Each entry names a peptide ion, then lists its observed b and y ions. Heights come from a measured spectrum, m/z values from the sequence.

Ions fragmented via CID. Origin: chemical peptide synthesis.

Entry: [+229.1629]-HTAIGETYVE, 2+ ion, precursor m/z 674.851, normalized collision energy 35
247.129	60	y2
367.229	10	b1
410.192	20	y3
419.735	40	b6++
468.277	10	b2
470.258	260	b7++
511.240	30	y4
539.314	70	b3
551.790	709	b8++
601.324	999	b9++
640.282	40	y5
652.398	180	b4
697.304	20	y6
709.419	20	b5
810.388	30	y7
838.462	110	b6
939.510	70	b7
1102.573	130	b8

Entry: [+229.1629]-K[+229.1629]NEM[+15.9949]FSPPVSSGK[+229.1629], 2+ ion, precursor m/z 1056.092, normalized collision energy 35
376.276	40	y1
433.297	90	y2
520.329	110	y3
587.428	130	b1
607.361	220	y4
701.471	80	b2
706.430	30	y5
796.431	20	b10++
803.482	100	y6
830.514	180	b3
900.535	999	y7
977.549	260	b4
987.567	180	y8
1124.617	60	b5
1134.636	70	y9
1211.649	360	b6
1281.671	50	y10
1504.823	110	b9
1524.757	40	y12
1591.855	20	b10
1678.887	10	b11
1735.909	10	b12

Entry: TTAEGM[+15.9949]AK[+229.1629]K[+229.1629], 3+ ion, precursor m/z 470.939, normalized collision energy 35
203.103	80	b2
274.140	20	b3
367.270	130	y2++
376.276	130	y1
403.182	759	b4
460.204	20	b5
476.307	20	y4++
504.817	629	y5++
518.271	70	b8++
569.339	440	y6++
604.857	999	y7++
607.239	20	b6
655.381	10	y8++
678.276	10	b7

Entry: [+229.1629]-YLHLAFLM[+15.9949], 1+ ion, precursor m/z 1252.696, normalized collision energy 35
393.234	30	b1
506.318	80	b2
643.377	230	b3
747.386	60	y6
756.461	360	b4
827.498	450	b5
860.470	50	y7
974.566	699	b6
1087.650	999	b7

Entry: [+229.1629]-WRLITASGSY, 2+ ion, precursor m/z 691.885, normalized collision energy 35
269.113	110	y2
326.135	50	y3
413.167	60	y4
416.250	50	b1
450.287	110	b5++
484.204	20	y5
485.805	190	b6++
529.321	230	b7++
557.832	529	b8++
572.351	140	b2
585.251	80	y6
601.348	999	b9++
698.336	10	y7
798.519	210	b4
811.420	30	y8
899.566	100	b5
967.521	80	y9
970.604	150	b6
1057.636	100	b7
1114.657	200	b8
1201.689	80	b9

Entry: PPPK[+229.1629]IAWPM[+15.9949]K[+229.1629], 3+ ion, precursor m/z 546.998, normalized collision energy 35
195.113	26	b2
262.159	13	y2++
310.686	324	y3++
325.215	311	b4++
376.276	143	y1
381.757	921	b5++
403.725	246	y4++
417.276	571	b6++
510.316	973	b7++
523.311	78	y2
558.842	52	b8++
620.364	999	y3
632.360	52	b9++
649.423	39	b4
674.415	13	y7++
722.941	610	y8++
762.508	52	b5
771.468	143	y9++
806.443	234	y4
833.545	78	b6
877.480	78	y5
990.564	13	y6
1019.624	104	b7

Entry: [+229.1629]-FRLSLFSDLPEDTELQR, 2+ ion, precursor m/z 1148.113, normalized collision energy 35
416.262	70	y3
533.340	20	b2
598.337	20	b8++
646.424	470	b3
733.456	10	b4
761.379	100	y6
767.927	10	b11++
825.404	60	y14++
846.540	20	b5
881.947	10	y15++
890.421	20	y7
940.486	40	b14++
959.997	20	y16++
987.474	90	y8
993.608	40	b6
997.028	40	b15++
1061.057	40	b16++
1080.640	50	b7
1100.558	999	y9
1195.667	969	b8
1215.585	30	y10
1302.617	20	y11
1308.751	100	b9
1449.686	20	y12
1534.847	70	b11
1562.770	10	y13
1649.874	460	b12
1762.886	20	y15
1879.964	40	b14

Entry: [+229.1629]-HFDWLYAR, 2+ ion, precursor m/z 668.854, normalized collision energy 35
367.229	90	b1
408.206	60	b4++
409.219	20	y3
464.748	50	b5++
514.298	50	b2
522.303	30	y4
546.279	30	b6++
581.798	30	b7++
629.324	979	b3
708.383	999	y5
815.404	70	b4
823.410	60	y6
928.488	130	b5
970.478	170	y7
1091.551	70	b6
1162.588	70	b7

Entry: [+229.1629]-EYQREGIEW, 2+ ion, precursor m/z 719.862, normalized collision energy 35
334.140	10	y2
359.213	170	b1
395.198	20	y6++
403.722	130	b4++
447.224	20	y3
459.227	50	y7++
468.243	120	b5++
496.754	120	b6++
504.245	50	y4
522.276	100	b2
553.296	240	b7++
617.817	999	b8++
633.288	30	y5
650.335	150	b3
789.389	140	y6
806.436	40	b4
917.448	60	y7
935.478	10	b5
992.500	40	b6
1080.511	290	y8
1105.584	70	b7
1234.627	60	b8

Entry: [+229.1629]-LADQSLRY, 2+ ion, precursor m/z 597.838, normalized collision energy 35
182.081	20	y1
338.182	20	y2
343.254	200	b1
414.291	50	b2
426.714	30	y7++
451.266	370	y3
507.301	999	b7++
529.318	749	b3
538.298	110	y4
657.377	50	b4
666.357	549	y5
744.409	70	b5
781.384	30	y6
852.421	100	y7
857.493	80	b6
1013.594	10	b7

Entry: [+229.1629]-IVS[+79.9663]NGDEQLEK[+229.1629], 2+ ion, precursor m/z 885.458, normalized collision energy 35
343.254	400	b1
376.276	799	y1
442.323	410	b2
505.318	300	y2
524.280	20	y7++
581.301	40	y8++
609.321	20	b3
618.402	310	y3
664.800	10	y9++
714.334	30	y10++
723.364	80	b4
746.461	470	y4
780.385	130	b5
875.504	999	y5
895.412	360	b6
990.531	170	y6
1024.455	270	b7
1047.552	380	y7
1152.514	140	b8
1161.595	919	y8
1265.598	150	b9
1328.593	340	y9
1394.640	340	b10
1427.662	150	y10

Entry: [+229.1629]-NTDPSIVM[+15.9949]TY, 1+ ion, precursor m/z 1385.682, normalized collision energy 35
445.261	30	b2
560.288	999	b3
657.341	10	b4
744.373	110	b5
826.401	190	y7
857.457	400	b6
941.428	10	y8
956.525	549	b7
1042.476	10	y9
1103.560	150	b8
1204.608	180	b9